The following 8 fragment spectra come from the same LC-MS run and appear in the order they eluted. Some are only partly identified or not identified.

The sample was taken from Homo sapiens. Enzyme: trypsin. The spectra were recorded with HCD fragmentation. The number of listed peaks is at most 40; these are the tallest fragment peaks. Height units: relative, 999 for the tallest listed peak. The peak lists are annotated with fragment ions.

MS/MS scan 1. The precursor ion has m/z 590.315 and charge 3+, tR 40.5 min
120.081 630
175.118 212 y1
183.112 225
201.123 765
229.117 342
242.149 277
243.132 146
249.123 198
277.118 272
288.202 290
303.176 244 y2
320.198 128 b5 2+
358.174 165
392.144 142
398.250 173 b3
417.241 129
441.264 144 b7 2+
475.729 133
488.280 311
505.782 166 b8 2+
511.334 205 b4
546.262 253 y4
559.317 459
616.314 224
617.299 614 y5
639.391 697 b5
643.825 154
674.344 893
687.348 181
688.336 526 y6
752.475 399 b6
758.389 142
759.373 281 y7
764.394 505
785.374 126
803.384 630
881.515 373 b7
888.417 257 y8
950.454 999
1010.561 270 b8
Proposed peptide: RLQLQLEEAAAQN(+0.98)QR (prob. 65%); RLQLQLEEAAAQ(+0.98)NQR (prob. 25%); RLQLQLEEAAAQNQ(+0.98)R (prob. 5%)

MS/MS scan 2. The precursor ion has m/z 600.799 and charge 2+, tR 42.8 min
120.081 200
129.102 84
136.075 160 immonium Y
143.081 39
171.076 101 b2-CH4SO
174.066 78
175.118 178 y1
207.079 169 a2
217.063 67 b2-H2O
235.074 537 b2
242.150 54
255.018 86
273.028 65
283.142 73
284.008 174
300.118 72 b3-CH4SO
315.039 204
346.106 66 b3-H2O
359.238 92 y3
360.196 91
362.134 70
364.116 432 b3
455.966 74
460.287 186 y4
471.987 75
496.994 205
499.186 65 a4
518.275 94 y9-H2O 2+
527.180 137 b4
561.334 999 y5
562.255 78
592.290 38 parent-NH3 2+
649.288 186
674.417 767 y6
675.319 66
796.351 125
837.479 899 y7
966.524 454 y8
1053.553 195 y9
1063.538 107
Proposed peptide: M(+15.99)SEYITTALR (prob. 99%)

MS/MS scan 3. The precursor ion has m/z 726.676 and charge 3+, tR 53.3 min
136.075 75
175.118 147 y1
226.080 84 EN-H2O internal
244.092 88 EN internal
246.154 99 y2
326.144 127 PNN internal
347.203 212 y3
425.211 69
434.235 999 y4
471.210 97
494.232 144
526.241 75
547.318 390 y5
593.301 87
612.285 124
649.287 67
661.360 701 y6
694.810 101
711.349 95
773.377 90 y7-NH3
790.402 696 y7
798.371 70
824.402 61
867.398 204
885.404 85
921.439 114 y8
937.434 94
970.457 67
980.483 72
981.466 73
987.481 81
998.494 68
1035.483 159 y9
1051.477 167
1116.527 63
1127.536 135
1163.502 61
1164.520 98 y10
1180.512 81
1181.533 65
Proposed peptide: (+43.01)-VPNNC(+57.02)VSSIENMENISTAR (prob. 90%)

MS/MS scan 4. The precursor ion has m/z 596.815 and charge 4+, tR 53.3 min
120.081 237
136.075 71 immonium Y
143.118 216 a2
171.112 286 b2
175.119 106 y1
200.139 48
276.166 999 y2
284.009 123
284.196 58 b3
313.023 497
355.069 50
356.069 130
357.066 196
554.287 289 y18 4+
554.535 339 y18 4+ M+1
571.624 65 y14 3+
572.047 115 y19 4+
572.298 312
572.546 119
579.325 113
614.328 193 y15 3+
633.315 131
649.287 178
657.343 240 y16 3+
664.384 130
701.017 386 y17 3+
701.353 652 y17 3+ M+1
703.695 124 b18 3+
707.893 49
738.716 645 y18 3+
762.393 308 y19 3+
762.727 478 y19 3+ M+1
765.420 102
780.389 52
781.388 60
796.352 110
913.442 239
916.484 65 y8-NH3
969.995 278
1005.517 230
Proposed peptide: VALMEKRMSEYITTALRDTR (prob. 90%)

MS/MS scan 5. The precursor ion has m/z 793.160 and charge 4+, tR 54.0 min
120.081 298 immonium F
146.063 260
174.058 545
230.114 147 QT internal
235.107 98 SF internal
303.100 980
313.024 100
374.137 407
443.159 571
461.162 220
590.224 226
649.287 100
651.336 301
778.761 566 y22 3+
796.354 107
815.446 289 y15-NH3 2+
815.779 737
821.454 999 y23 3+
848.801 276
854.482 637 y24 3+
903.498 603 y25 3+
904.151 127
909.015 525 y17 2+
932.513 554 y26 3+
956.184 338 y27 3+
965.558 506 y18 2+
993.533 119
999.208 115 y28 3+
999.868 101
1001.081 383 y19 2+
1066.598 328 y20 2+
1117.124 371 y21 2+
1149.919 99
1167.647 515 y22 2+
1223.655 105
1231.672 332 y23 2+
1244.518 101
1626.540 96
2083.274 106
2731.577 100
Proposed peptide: (+43.01)-MEASFVQTTMALGLSSKKASSRNVAVERK (prob. 90%)

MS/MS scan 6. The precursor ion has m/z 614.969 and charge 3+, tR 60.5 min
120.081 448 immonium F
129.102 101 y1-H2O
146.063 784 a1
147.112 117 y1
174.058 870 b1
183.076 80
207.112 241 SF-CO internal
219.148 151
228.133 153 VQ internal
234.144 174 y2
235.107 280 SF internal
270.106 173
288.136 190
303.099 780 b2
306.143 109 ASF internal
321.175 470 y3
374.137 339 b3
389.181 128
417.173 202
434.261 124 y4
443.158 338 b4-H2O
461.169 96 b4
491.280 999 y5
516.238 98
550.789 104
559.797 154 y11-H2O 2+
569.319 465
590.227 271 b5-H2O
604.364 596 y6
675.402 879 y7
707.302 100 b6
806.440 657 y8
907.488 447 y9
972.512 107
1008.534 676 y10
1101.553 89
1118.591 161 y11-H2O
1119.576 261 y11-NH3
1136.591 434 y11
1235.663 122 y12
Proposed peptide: (+42.01)-MEASFVQTTMALGLSSK (prob. 99%)

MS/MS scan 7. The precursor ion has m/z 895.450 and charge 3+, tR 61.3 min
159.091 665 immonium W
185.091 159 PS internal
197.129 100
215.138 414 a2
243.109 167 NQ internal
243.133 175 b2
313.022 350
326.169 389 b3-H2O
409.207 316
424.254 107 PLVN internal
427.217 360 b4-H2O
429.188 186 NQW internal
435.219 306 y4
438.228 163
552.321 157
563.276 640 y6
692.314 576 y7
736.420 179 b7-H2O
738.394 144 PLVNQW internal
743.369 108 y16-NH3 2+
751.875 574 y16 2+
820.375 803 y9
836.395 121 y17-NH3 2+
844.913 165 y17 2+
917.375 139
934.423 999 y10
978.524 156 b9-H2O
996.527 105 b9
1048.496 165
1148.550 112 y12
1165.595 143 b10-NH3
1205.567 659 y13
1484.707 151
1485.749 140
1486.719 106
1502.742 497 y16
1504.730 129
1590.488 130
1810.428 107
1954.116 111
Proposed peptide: ELTTPLVNQWPSLGTLNGAEGASNSK (prob. 90%)

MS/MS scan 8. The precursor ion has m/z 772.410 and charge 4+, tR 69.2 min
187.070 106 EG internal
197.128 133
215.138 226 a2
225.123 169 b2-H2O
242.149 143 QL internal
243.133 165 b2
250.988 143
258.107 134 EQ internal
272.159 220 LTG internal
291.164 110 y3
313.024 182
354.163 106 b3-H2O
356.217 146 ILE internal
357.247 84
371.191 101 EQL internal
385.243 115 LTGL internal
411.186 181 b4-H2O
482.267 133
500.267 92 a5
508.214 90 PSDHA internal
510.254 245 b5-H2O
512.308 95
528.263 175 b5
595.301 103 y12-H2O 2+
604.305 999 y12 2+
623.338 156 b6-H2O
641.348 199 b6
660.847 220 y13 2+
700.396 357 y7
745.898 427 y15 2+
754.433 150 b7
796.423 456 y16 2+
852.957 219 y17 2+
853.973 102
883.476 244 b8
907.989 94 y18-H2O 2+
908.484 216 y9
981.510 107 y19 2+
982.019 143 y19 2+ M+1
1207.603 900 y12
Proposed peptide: ELEGVILELQ(+0.98)EQLTGLIPSDHAPLAQGSK (prob. 50%); ELEGVILELQEQ(+0.98)LTGLIPSDHAPLAQGSK (prob. 35%); ELEGVILELQEQLTGLIPSDHAPLAQGSK at M+1 (prob. 15%)